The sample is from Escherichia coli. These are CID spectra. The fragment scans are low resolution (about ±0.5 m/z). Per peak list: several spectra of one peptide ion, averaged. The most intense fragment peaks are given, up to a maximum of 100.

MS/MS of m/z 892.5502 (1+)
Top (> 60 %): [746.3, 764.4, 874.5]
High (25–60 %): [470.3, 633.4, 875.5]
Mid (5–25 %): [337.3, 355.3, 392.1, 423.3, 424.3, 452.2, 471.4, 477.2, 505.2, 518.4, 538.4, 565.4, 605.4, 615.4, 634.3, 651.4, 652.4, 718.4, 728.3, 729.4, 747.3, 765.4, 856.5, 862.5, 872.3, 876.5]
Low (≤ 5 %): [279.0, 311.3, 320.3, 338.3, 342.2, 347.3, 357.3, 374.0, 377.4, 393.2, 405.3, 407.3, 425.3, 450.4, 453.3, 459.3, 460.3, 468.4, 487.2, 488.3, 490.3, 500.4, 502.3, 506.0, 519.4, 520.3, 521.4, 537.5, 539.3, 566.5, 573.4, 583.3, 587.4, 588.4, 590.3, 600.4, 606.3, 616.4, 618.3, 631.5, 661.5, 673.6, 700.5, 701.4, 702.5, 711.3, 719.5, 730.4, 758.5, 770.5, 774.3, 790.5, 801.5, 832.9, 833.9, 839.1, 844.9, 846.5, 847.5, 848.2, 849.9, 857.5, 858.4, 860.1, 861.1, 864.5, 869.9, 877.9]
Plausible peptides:
1) KLLDYLK - 50%
2) KIIDYIK - 50%
Ions assigned, assuming the first: 423.3 y3+, 538.4 y4+, 651.4 y5+, 764.4 y6+, 355.3 b3+, 470.3 b4+, 633.4 b5+, 615.4 b5-H2O+, 718.4 a6+, 874.5 prec-H2O+, 471.4 b4+ 13C, 539.3 y4+ 13C, 616.4 b5-H2O+ 13C, 634.3 b5+ 13C, 652.4 y5+ 13C, 765.4 y6+ 13C